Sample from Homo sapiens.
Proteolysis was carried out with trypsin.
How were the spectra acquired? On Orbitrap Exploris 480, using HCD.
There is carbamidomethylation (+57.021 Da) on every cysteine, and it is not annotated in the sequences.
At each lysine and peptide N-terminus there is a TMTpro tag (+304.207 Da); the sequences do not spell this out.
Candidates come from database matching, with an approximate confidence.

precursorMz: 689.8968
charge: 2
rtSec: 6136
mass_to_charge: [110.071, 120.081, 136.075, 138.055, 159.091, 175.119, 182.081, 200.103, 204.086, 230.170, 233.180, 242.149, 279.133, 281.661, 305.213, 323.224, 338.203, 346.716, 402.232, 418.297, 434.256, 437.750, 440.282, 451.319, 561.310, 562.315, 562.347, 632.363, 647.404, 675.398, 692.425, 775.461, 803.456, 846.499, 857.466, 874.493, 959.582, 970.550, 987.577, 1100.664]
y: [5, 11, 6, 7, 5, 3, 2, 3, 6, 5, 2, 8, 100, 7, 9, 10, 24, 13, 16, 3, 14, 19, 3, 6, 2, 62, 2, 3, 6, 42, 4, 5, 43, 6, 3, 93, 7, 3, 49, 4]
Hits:
* EQLQALIPY 0.99
Error: -2.8 ppm
Explained intensity: 75%
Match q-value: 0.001
Protein match: Atlastin-3 (ATL3, Q6DD88)
Annotation: imm. Y (136.075), y1 (182.081), internal QA (200.103), internal QL (242.149), y2 (279.133), whole tag (305.213), b1 (434.256), b2 (562.315), a3 (647.404), b3 (675.398), a4 (775.461), b4 (803.456), a5 (846.499), b5-NH3 (857.466), b5 (874.493), a6 (959.582), b6-NH3 (970.550), b6 (987.577), b7 (1100.664)